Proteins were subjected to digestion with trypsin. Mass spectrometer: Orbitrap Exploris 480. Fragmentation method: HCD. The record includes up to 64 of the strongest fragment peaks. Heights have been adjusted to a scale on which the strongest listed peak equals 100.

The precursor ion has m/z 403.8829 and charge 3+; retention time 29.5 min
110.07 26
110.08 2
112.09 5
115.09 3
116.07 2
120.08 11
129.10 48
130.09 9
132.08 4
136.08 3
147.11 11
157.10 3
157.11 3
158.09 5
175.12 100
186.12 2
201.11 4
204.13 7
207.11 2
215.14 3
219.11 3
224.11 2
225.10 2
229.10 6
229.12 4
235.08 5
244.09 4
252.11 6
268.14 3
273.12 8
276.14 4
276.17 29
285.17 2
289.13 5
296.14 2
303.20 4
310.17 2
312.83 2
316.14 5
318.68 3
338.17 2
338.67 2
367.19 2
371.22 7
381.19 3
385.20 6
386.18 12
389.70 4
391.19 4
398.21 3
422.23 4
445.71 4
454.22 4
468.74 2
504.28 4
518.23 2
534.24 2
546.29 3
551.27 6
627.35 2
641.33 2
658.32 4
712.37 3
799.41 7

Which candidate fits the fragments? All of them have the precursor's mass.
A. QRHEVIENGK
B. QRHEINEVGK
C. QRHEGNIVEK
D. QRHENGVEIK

Choose B, QRHEINEVGK. Count the b and y ions that match: 7 for A, 10 for B, 5 for C and 5 for D.

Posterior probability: 99%
Annotated peaks:
129.10 y1-H2O
110.07 H immonium
147.11 y1
130.09 y1-NH3
204.13 y2
551.27 b4
112.09 R-NH3 immonium
422.23 b3
276.14 b4^2
454.22 b7^2
303.20 y3
445.71 b7-NH3^2
389.70 b6^2
546.29 y5
381.19 b6-NH3^2
268.14 b2-NH3
186.12 y2-H2O
285.17 b2
534.24 b4-NH3